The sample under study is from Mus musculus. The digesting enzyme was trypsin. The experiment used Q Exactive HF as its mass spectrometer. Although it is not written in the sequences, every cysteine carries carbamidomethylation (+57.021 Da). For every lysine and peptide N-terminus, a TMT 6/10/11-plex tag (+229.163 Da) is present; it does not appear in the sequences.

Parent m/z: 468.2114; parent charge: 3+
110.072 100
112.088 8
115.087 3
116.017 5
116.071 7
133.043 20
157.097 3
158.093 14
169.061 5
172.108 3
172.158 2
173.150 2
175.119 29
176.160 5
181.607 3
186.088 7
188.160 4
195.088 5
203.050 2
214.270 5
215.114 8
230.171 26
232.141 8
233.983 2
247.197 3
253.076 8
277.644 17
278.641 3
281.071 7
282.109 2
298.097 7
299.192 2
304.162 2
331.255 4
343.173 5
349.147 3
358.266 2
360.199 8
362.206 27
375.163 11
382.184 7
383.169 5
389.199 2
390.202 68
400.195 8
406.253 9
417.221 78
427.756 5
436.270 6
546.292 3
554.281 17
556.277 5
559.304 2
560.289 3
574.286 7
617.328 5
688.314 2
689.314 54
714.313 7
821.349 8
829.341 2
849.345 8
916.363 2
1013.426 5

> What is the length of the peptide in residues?
Number of residues: 10.

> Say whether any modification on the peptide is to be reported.
Modifications to report: none.

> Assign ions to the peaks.
175.119 [y1+] | 232.141 [y2+] | 360.199 [y3+] | 417.221 [y4+] | 554.281 [y5+] | 277.644 [y5++] | 714.313 [y6+] | 829.341 [y7+] | 916.363 [y8+] | 1013.426 [y9+] | 390.202 [b1+] | 574.286 [b3+] | 689.314 [b4+] | 849.345 [b5+] | 158.093 [y1-NH3+] | 215.114 [y2-NH3+] | 343.173 [y3-NH3+] | 400.195 [y4-NH3+] | 349.147 [y6-NH3++] | 556.277 [b3-H2O+] | 362.206 [a1+] | 546.292 [a3+] | 821.349 [a5+] | 186.088 [internal-GQ] | 195.088 [internal-HG] | 298.097 [internal-CH] | 110.072 [immonium H] | 112.088 [immonium R-NH3] | 133.043 [immonium C(cam)] | 230.171 [intact tag]

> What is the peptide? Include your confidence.
CPSDCHGQGR
Certainty: 0.99
Lower-ranked matches: none in contention

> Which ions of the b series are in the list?
b1, b3, b4 and b5.